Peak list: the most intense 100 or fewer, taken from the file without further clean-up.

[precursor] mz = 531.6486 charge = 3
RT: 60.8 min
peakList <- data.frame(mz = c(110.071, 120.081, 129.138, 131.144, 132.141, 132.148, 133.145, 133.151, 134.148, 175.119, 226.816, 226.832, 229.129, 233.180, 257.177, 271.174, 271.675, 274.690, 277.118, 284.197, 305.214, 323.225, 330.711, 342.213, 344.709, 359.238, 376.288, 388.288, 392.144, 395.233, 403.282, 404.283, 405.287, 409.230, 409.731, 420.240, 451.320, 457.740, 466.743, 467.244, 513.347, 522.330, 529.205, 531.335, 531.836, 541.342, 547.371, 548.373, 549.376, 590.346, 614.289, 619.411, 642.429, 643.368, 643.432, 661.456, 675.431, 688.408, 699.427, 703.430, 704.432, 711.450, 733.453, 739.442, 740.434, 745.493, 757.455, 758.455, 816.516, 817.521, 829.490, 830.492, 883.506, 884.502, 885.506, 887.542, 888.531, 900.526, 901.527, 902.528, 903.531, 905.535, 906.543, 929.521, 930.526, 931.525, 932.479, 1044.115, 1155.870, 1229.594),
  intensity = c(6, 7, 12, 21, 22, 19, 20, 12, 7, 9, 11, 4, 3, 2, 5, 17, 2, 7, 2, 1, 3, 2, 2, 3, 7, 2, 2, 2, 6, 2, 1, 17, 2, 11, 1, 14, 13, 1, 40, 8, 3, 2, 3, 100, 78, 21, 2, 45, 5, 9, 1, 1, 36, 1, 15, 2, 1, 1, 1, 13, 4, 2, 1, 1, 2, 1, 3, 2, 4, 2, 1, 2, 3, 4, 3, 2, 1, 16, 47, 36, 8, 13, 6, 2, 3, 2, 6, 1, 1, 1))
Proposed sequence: [TMTpro]-VHFEDIPK[TMTpro]
Match confidence: almost certain
Could also be: none found
Mods: a TMTpro tag on the N-terminus and a TMTpro tag on K8 | Molecular formula: C62[13C]14H119N13[15N]4O19 | Calculated mass: 1591.9219 Da | Intensity explained: 41% | Bond coverage: 7 of 7 | Observed mass: 1591.924 Da | Order taken from the database: none
Assigned peaks:
y1 451.320
y2 548.373
y2++ 274.690
y3 661.456
b1 404.283
b2 541.342
b2++ 271.174
b3 688.408
b3++ 344.709
b4++ 409.230
b5 932.479
b5++ 466.743
b5-H2O++ 457.740
a1 376.288
a2 513.347
internal FE 277.118
internal FED 392.144
internal HFED 529.205
immonium H 110.071
immonium F 120.081
intact tag 305.214
reporter 129.138
reporter 131.144
reporter 132.141
reporter 132.148
reporter 133.145
reporter 133.151
reporter 134.148
b2++ isotope 271.675
b1 isotope 405.287
b4++ isotope 409.731
b5++ isotope 467.244
y2 isotope 549.376

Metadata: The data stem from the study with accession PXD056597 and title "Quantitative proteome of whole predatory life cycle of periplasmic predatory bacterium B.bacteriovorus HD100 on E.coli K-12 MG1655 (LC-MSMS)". The sample was obtained from Bdellovibrio bacteriovorus HD100. The sample: strain: HD100 and K-12 MG1655; material: cell pellet; genotype: wild type; medium: Ca/HEPES buffer. Digestion: trypsin. Data were collected on Orbitrap Fusion Lumos.